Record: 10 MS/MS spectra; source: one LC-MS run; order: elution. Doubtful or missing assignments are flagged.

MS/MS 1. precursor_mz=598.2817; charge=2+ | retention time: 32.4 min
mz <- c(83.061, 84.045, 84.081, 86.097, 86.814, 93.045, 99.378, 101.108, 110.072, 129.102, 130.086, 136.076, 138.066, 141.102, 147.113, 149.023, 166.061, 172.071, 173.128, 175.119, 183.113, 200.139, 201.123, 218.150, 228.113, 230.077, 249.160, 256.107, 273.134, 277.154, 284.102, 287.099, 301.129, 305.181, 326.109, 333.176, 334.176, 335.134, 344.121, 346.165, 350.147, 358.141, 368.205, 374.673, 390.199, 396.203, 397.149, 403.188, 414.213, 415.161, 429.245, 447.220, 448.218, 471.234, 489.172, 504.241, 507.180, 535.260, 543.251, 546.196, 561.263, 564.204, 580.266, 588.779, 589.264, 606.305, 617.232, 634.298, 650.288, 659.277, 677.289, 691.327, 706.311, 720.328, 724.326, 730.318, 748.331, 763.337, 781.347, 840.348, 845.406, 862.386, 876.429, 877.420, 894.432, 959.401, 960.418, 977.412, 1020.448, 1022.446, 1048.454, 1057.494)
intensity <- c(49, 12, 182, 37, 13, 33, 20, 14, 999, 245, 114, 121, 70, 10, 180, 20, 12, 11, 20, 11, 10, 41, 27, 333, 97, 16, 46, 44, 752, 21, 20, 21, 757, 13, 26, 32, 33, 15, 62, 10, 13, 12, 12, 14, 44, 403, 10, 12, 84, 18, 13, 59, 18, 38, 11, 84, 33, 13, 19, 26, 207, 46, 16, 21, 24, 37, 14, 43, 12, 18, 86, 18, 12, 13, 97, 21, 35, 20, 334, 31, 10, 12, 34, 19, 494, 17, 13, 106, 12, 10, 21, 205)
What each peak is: K-NH3 immonium = 84.081; L/I immonium = 86.097; K immonium = 101.108; H immonium = 110.072; y1-H2O = 129.102; y1-NH3 = 130.086; Y immonium = 136.076; y1 = 147.113; int. GGG = 172.071; y2-H2O = 200.139; y2-NH3 = 201.123; y2 = 218.150; int. GGD = 230.077; int. YL-CO = 249.160; a2 = 273.134; int. YL = 277.154; int. GGGD = 287.099; b2 = 301.129; y3 = 333.176; int. YLG = 334.176; int. GYGG = 335.134; b6²⁺ = 346.165; b7²⁺ = 374.673; y4 = 390.199; b3-H2O = 396.203; b8²⁺ = 403.188; b3 = 414.213; y5 = 447.220; b4 = 471.234; y6 = 504.241; y7-H2O = 543.251; y7 = 561.263; precursor-H2O²⁺ = 588.779; precursor-NH3²⁺ = 589.264; a5 = 606.305; b5 = 634.298; y8-H2O = 706.311; y8 = 724.326; y9-H2O = 763.337; y9 = 781.347; b9 = 862.386; y10-H2O = 876.429; y10 = 894.432; b10-H2O = 959.401; b10 = 977.412; a11 = 1020.448; b11 = 1048.454; y11 = 1057.494
Best match: HYLGYGGGGDAK isolated at M+1, almost certain, 99%
Mods: none
Elemental formula: C53H75N15O17
Share of listed intensity explained: 86%
Backbone bonds with an ion: 11 of 11
Protein: Xyl3B (PBR_0906, D5KJA4)

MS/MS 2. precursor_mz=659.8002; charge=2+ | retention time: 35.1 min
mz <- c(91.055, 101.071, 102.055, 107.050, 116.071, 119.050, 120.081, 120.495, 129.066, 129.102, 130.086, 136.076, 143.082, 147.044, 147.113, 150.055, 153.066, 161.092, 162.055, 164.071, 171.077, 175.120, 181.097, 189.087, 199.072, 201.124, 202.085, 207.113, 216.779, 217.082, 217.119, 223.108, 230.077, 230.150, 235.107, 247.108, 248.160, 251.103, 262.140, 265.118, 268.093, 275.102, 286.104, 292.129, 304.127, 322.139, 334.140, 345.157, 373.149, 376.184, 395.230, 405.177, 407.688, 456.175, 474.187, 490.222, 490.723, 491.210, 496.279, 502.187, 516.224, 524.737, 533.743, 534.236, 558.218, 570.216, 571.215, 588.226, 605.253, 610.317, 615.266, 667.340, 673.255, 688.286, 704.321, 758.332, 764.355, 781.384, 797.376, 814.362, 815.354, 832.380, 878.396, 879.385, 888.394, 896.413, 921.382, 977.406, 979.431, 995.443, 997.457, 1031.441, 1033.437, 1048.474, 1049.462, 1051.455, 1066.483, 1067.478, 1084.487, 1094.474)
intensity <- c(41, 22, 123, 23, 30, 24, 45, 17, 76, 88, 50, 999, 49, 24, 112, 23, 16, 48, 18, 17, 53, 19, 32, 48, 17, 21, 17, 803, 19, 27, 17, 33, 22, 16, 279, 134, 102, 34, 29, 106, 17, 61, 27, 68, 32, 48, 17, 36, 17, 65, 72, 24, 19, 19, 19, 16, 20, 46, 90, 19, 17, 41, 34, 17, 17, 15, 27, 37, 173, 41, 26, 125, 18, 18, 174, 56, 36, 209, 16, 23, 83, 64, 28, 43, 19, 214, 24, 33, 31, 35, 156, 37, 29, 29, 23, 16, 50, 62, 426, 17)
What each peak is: F immonium = 120.081; y1-H2O = 129.102; y1-NH3 = 130.086; Y immonium = 136.076; y1 = 147.113; int. ST-CO = 161.092; int. ST-H2O = 171.077; int. ST = 189.087; int. TD-H2O = 199.072; a2 = 207.113; int. TD = 217.082; int. YS-CO = 223.108; int. DN = 230.077; y2-H2O = 230.150; b2 = 235.107; y2 = 248.160; int. YS = 251.103; b3-H2O = 304.127; b3 = 322.139; y3 = 395.230; b4-H2O = 405.177; y9-NH3²⁺ = 490.723; y4 = 496.279; y10-H2O²⁺ = 533.743; y10-NH3²⁺ = 534.236; y5 = 610.317; y6 = 667.340; y7-NH3 = 764.355; y7 = 781.384; y8-H2O = 878.396; y8-NH3 = 879.385; y8 = 896.413; y9 = 997.457; y10-H2O = 1066.483; y10-H2O iso1 = 1067.478; y10 = 1084.487
Best match: AYSTDNGNTFTK, almost certain, 99%
Mods: none
Elemental formula: C56H83N15O22
Share of listed intensity explained: 65%
Backbone bonds with an ion: 10 of 11
Protein: Fructan beta-(2,6)-fructosidase (sacC, D8DUL1)
Cleavage: one end was not made by the enzyme

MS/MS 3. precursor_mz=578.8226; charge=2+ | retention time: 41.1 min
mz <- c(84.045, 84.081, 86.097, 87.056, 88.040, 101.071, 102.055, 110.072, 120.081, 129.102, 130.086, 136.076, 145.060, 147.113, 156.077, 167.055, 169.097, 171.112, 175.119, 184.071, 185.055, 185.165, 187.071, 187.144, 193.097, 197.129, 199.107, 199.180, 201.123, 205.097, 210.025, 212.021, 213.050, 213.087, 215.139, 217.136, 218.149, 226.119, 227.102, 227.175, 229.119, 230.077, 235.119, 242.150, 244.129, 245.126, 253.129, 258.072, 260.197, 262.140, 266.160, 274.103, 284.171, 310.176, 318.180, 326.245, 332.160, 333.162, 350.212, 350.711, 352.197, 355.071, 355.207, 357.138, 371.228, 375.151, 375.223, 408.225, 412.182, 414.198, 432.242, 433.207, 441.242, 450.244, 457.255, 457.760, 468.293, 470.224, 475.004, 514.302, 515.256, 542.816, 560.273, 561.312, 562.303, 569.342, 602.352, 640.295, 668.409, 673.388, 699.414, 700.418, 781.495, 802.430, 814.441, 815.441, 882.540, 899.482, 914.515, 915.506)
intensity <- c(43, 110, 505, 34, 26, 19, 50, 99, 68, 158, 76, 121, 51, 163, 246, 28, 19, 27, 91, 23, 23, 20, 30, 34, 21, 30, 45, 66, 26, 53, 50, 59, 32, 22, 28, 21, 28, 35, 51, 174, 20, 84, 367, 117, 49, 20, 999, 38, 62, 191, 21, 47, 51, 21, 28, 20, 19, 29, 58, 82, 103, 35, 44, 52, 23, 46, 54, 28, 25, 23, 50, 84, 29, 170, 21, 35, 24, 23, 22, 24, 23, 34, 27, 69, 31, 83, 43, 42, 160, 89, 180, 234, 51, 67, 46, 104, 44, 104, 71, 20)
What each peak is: E-H2O immonium = 84.045; K-NH3 immonium = 84.081; L/I immonium = 86.097; E immonium = 102.055; H immonium = 110.072; y1-H2O = 129.102; y1-NH3 = 130.086; b2 = 145.060; y1 = 147.113; y2-H2O = 266.160; b3 = 274.103; y2 = 284.171; y3 = 355.207; b4-H2O = 357.138; b4 = 375.151; y4 = 468.293; b5-H2O = 470.224; y5 = 569.342; y6 = 668.409; y7 = 781.495; y8 = 882.540
Best match: SGETIVTIAHK isolated at M+1, almost certain, 99%
Mods: none
Elemental formula: C50H86N14O17
Share of listed intensity explained: 25%
Backbone bonds with an ion: 9 of 10
Protein: Peptidase, M23/M37 family (PBR_0475, D8DZX8)

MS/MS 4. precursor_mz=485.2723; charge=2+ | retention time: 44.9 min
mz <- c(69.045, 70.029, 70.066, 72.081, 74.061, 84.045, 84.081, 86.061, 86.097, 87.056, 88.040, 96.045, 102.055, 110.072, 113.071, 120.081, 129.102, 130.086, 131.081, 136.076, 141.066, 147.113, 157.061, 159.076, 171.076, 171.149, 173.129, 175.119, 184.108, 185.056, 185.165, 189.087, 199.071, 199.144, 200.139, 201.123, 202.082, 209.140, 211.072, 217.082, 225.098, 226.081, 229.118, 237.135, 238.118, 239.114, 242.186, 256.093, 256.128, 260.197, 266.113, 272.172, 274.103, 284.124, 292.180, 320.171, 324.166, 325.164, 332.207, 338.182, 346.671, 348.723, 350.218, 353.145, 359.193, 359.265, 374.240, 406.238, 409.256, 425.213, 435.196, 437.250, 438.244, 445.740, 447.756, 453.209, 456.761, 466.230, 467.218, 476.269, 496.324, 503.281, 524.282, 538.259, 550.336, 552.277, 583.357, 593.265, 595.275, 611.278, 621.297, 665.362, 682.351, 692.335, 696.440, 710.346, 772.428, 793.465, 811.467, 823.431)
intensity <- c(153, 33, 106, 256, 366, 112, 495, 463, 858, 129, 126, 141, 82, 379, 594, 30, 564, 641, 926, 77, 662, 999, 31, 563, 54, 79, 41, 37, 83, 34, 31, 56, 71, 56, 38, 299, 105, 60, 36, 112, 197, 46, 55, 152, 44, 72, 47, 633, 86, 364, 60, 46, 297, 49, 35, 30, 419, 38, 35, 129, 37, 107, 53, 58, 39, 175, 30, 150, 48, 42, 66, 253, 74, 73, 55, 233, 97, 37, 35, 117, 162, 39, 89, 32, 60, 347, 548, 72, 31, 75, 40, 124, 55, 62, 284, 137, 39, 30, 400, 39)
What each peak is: V immonium = 72.081; T immonium = 74.061; K-NH3 immonium = 84.081; L/I immonium = 86.097; D immonium = 88.040; H immonium = 110.072; y1-H2O = 129.102; y1-NH3 = 130.086; a2 = 131.081; b2-H2O = 141.066; y1 = 147.113; b2 = 159.076; int. LS-CO = 173.129; int. TD-CO = 189.087; int. TD-H2O = 199.071; int. LS = 201.123; int. HV-CO = 209.140; int. TD = 217.082; int. SH = 225.098; int. DL = 229.118; int. HV = 237.135; y2-H2O = 242.186; b3-H2O = 256.093; y2 = 260.197; b3 = 274.103; y5²⁺ = 292.180; int. LSH-H2O = 320.171; int. SHV = 324.166; int. LSH = 338.182; b7-H2O²⁺ = 346.671; y6²⁺ = 348.723; int. HVI = 350.218; y3 = 359.265; y7²⁺ = 406.238; int. LSHV = 437.250; y8-H2O²⁺ = 447.756; int. DLSH = 453.209; y8²⁺ = 456.761; precursor-H2O²⁺ = 476.269; y4 = 496.324; y5 = 583.357; b6-H2O = 593.265; b6 = 611.278; a7 = 682.351; b7-H2O = 692.335; y6 = 696.440; b7 = 710.346; y7 = 811.467; b8 = 823.431
Best match: GTDLSHVIK, almost certain, 99%
Mods: none
Elemental formula: C42H72N12O14
Share of listed intensity explained: 75%
Backbone bonds with an ion: 8 of 8
Protein: Putative endoribonuclease L-PSP (PBR_2796, D8DZH2)
Cleavage: one end was not made by the enzyme

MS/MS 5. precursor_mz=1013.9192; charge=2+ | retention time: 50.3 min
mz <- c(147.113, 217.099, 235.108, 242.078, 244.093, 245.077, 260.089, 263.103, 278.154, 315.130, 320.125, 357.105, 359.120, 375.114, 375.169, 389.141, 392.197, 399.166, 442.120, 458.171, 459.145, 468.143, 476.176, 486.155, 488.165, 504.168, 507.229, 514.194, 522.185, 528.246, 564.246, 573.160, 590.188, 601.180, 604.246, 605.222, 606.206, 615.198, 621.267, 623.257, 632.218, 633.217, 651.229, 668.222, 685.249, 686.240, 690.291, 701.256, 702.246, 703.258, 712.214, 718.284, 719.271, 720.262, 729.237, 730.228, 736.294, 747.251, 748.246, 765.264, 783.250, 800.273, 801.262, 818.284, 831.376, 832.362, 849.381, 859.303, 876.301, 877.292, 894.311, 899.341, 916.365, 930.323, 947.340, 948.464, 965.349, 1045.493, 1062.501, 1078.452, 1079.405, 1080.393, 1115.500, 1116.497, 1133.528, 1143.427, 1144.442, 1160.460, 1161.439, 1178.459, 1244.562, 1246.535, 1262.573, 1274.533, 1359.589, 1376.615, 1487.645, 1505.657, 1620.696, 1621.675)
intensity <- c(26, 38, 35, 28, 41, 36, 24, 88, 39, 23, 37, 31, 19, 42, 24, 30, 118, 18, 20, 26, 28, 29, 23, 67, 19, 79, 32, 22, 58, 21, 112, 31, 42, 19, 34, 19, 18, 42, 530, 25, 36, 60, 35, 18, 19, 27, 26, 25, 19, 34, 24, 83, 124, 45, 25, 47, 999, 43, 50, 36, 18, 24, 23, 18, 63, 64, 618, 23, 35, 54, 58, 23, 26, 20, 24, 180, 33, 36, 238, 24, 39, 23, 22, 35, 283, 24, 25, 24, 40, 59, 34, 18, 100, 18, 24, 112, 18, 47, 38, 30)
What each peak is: y1 = 147.113; a2 = 235.108; int. DGS-H2O = 242.078; int. EN = 244.093; int. DE = 245.077; int. DGS = 260.089; b2 = 263.103; y2 = 278.154; int. NEA = 315.130; b3 = 320.125; int. DEN = 359.120; int. DGSD = 375.114; y3-NH3 = 375.169; y3 = 392.197; int. DENE = 488.165; b5-H2O = 504.168; y4 = 507.229; b5 = 522.185; y5 = 564.246; y6-NH3 = 604.246; y6 = 621.267; b6-H2O = 633.217; b6 = 651.229; y7-H2O = 718.284; y7-NH3 = 719.271; y7 = 736.294; b7-NH3 = 748.246; b7 = 765.264; y8-H2O = 831.376; y8 = 849.381; b8-H2O = 876.301; b8-NH3 = 877.292; b8 = 894.311; b9-H2O = 947.340; b9 = 965.349; y10 = 1062.501; y11-NH3 = 1116.497; y11 = 1133.528; b11-H2O = 1160.460; b11-NH3 = 1161.439; b11 = 1178.459; y12-H2O = 1244.562; y12 = 1262.573; y13-NH3 = 1359.589; y13 = 1376.615; y14-H2O = 1487.645; y14 = 1505.657; y15 = 1620.696
Best match: FDGSDENEANVLN(+0.98)GGDNMK, almost certain, 99%
Mods: deamidation on N13
Elemental formula: C81H123N23O36S
Share of listed intensity explained: 75%
Backbone bonds with an ion: 16 of 18
Protein: Uncharacterized protein (PBR_0282, D8DV03)

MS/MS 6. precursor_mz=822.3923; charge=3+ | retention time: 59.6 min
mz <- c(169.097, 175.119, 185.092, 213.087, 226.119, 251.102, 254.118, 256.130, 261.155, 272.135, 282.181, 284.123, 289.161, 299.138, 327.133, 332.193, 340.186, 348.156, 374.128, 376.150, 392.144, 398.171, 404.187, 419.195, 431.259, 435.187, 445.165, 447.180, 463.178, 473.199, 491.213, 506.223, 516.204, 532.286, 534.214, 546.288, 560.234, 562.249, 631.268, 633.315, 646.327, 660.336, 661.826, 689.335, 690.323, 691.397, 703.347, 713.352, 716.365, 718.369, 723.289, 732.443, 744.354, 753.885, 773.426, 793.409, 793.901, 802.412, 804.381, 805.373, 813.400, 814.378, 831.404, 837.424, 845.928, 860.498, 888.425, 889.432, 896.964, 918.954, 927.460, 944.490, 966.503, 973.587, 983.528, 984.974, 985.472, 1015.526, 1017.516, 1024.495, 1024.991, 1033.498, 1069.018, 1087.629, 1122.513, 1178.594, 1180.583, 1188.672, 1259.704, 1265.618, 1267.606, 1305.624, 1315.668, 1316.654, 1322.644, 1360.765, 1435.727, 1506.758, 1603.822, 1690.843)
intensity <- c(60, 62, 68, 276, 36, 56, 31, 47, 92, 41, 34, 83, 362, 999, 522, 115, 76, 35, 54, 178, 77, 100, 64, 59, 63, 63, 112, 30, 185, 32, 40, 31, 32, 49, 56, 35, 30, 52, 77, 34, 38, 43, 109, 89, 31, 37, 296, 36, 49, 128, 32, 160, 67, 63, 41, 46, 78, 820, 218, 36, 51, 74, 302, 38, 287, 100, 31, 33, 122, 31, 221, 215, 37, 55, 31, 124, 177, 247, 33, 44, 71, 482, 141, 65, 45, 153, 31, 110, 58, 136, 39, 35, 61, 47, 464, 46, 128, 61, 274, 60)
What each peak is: int. AP = 169.097; y1 = 175.119; int. SP = 185.092; int. PD = 213.087; int. YS = 251.102; int. SPA = 256.130; y2-NH3 = 272.135; int. PAL = 282.181; int. APD = 284.123; y2 = 289.161; a2 = 299.138; b2 = 327.133; int. YSP = 348.156; int. PDY = 376.150; b3 = 398.171; y3 = 404.187; int. YSPA = 419.195; int. PDYS = 463.178; y4 = 532.286; int. PDYSP = 560.234; int. PDYSPA = 631.268; y11²⁺ = 633.315; y5 = 646.327; y12²⁺ = 661.826; y19³⁺ = 689.335; y6 = 703.347; y13²⁺ = 718.369; y14²⁺ = 753.885; y15-H2O²⁺ = 793.409; y15-NH3²⁺ = 793.901; y15²⁺ = 802.412; y7-H2O = 813.400; y7-NH3 = 814.378; y7 = 831.404; y16²⁺ = 845.928; y17-NH3²⁺ = 918.954; y17²⁺ = 927.460; y8 = 944.490; y18²⁺ = 984.974; y18²⁺ iso1 = 985.472; y9 = 1015.526; y19-H2O²⁺ = 1024.495; y19-NH3²⁺ = 1024.991; y19²⁺ = 1033.498; y20²⁺ = 1069.018; y10 = 1178.594; y11 = 1265.618; y12-NH3 = 1305.624; y12 = 1322.644; y13 = 1435.727; y14 = 1506.758; y15 = 1603.822; y16 = 1690.843
Best match: YYAPDYSPALGSYAIQGNKDNR isolated at M+2, almost certain, 99%
Mods: none
Elemental formula: C110H159N29O36
Share of listed intensity explained: 76%
Backbone bonds with an ion: 20 of 21
Protein: Porin (PBR_0518, D8DYZ0)

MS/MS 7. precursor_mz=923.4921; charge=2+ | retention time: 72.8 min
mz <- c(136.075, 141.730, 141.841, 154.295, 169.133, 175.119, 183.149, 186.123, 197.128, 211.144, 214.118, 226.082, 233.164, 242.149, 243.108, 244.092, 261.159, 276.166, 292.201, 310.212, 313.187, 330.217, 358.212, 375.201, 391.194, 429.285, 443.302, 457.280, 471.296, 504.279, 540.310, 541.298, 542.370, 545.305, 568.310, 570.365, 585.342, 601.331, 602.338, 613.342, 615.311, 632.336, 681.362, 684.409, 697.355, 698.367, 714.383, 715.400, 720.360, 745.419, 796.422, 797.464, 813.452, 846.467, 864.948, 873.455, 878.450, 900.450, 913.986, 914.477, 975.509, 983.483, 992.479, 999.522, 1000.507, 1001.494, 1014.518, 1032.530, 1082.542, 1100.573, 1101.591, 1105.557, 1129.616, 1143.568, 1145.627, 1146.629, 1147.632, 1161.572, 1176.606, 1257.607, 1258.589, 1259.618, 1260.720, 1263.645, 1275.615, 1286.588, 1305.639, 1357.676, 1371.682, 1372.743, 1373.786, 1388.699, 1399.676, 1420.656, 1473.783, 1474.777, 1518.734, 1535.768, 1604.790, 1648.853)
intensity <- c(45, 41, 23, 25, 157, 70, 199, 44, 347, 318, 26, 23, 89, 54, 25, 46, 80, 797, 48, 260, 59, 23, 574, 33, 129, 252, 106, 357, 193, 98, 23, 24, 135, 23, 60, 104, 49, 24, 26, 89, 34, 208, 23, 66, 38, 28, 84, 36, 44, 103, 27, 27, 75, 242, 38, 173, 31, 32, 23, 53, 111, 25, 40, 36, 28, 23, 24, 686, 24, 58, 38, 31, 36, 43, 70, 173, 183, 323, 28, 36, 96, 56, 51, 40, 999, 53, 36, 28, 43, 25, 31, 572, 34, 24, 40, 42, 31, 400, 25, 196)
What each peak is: a2 = 169.133; y1 = 175.119; int. PL-CO = 183.149; b2 = 197.128; int. PL = 211.144; int. NE-H2O = 226.082; int. LF-CO = 233.164; int. IQ = 242.149; int. NE = 244.092; int. LF = 261.159; y2 = 276.166; b3-H2O = 292.201; b3 = 310.212; int. PLF = 358.212; int. FIN = 375.201; y3 = 391.194; a4 = 429.285; b4 = 457.280; int. PLFI = 471.296; y4 = 504.279; a5 = 542.370; b5 = 570.365; int. PLFIN = 585.342; y5-NH3 = 615.311; y5 = 632.336; b6 = 684.409; int. PLFINE = 714.383; y6 = 745.419; b7-NH3 = 796.422; b7 = 813.452; y7 = 846.467; y15-NH3²⁺ = 864.948; y15²⁺ = 873.455; precursor-H2O²⁺ = 913.986; precursor-NH3²⁺ = 914.477; y8 = 975.509; b9 = 999.522; y9-H2O = 1014.518; y9 = 1032.530; b10-H2O = 1082.542; y10-H2O = 1143.568; y10 = 1161.572; y11-H2O = 1257.607; y11-NH3 = 1258.589; y11 = 1275.615; y12-NH3 = 1371.682; y12 = 1388.699; y13-NH3 = 1518.734; y13 = 1535.768; y14 = 1648.853
Best match: VPLFINEGETIQIDTR isolated at M+1, almost certain, 99%
Mods: none
Elemental formula: C82H133N21O27
Share of listed intensity explained: 81%
Backbone bonds with an ion: 15 of 15
Protein: Elongation factor P (efp, D8DU64)

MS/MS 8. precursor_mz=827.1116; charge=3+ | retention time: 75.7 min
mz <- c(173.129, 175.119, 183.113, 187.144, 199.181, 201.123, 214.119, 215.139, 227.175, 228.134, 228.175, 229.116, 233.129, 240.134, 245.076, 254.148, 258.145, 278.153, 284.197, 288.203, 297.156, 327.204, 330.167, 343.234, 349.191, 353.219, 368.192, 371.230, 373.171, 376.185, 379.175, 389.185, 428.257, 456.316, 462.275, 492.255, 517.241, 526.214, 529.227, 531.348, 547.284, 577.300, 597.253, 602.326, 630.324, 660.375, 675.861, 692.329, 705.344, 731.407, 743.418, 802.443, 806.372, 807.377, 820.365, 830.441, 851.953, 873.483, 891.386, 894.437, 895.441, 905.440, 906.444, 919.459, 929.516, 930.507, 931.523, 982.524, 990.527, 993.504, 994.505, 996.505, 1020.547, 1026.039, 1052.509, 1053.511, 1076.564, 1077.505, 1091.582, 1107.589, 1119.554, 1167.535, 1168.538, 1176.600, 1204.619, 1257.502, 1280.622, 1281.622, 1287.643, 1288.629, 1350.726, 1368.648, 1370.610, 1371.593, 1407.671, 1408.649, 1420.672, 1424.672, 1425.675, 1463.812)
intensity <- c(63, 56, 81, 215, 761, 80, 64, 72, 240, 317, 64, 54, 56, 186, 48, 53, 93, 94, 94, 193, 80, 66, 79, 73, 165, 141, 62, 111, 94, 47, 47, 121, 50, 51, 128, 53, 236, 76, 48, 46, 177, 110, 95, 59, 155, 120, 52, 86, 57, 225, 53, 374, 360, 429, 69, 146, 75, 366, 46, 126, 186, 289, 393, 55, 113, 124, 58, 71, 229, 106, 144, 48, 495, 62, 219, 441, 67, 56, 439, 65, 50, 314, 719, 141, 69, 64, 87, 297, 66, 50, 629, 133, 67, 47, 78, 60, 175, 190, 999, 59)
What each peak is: b2 = 228.134; b3 = 327.204; y7-H2O²⁺ = 371.230; b4 = 428.257; y5 = 531.348; y12²⁺ = 675.861; y15-NH3²⁺ = 851.953; y17²⁺ = 990.527; y18²⁺ = 1026.039; y19²⁺ = 1076.564; y10-NH3 = 1107.589; y12 = 1350.726; y13 = 1463.812
Best match: INVTAPYQQIPEHLDIDVTALK isolated at M+1, about even, 55%

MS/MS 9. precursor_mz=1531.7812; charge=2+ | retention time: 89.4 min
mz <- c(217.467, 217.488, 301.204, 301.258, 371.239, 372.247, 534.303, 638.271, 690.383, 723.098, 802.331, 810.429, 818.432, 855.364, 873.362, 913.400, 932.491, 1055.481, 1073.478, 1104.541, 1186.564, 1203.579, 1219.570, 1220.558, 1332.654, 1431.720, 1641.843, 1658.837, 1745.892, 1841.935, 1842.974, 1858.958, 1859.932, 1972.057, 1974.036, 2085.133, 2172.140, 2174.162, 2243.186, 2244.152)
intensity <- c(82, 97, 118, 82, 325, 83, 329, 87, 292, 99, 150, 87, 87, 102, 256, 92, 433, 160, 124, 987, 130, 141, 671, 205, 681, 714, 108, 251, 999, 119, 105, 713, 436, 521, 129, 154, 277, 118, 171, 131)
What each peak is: y3 = 371.239; y4 = 534.303; y6 = 690.383; b8-NH3 = 802.331; b9-NH3 = 873.362; y8 = 932.491; b11-NH3 = 1073.478; y10 = 1104.541; b12-NH3 = 1186.564; b12 = 1203.579; y11 = 1219.570; y12 = 1332.654; y13 = 1431.720; y15-NH3 = 1641.843; y15 = 1658.837; y16 = 1745.892; y17-NH3 = 1841.935; b18 = 1842.974; y17 = 1858.958; y18 = 1972.057; y19 = 2085.133; y20 = 2172.140; y21 = 2243.186; b22 = 2244.152
Best match: GGFDLTNNASLLLSQVVLDGDNQGVYPVR isolated at M+1, almost certain, 98%
Mods: none
Elemental formula: C134H213N37O45
Share of listed intensity explained: 81%
Backbone bonds with an ion: 16 of 28
Protein: Putative fibronectin, type III domain protein (PBR_0604, D8DZJ8)

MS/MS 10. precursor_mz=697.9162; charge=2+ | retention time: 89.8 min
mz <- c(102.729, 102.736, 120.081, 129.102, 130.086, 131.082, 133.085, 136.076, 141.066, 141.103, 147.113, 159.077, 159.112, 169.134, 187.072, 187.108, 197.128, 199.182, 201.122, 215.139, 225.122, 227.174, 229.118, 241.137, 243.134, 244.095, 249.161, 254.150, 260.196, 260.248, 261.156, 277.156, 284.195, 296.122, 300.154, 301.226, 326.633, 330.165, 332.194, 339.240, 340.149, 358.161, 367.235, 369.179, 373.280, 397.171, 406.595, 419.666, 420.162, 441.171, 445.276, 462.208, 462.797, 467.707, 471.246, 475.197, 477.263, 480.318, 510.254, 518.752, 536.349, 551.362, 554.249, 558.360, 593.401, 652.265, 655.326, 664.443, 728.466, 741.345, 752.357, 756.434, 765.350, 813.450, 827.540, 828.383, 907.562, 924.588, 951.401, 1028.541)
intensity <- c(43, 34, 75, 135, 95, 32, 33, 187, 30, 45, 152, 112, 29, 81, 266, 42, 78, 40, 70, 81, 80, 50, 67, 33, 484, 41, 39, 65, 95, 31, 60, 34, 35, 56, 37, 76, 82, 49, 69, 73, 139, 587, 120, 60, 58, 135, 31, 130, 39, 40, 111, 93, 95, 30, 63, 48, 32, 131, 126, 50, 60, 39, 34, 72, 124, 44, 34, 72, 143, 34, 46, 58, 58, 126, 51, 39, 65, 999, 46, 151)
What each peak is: y1-H2O = 129.102; y1-NH3 = 130.086; y1 = 147.113; int. PV-CO = 169.134; int. PV = 197.128; int. LI-CO = 199.182; int. LD-CO = 201.122; a2 = 215.139; b2-H2O = 225.122; int. LI = 227.174; int. LD = 229.118; b2 = 243.134; int. PVG = 254.150; y2 = 261.156; int. GLI = 284.195; a3 = 330.165; y3 = 332.194; b3-H2O = 340.149; b3 = 358.161; int. IPVG = 367.235; y4 = 445.276; y9²⁺ = 462.797; b4 = 471.246; int. PVGLI = 480.318; y5 = 558.360; int. PVGLIL = 593.401; y7 = 728.466; y8 = 827.540; y9-NH3 = 907.562; y9 = 924.588
Best match: (+27.99)-TLDIPVGLILANK, about even, 55%; T(+27.99)LDIPVGLILANK, less likely, 30%
Protein: Sialic acid-specific 9-O-acetylesterase (PBR_0354, D8DY05)

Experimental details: Species sampled: Segatella baroniae B14. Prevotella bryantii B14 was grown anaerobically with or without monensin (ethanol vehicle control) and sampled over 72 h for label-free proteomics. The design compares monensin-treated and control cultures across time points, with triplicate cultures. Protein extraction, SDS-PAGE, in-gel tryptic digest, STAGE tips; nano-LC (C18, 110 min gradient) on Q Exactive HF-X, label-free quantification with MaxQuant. Sample conditions: strain: B14; material: cells; medium: M2-B. Protein cleavage by trypsin. Acquired with HCD fragmentation.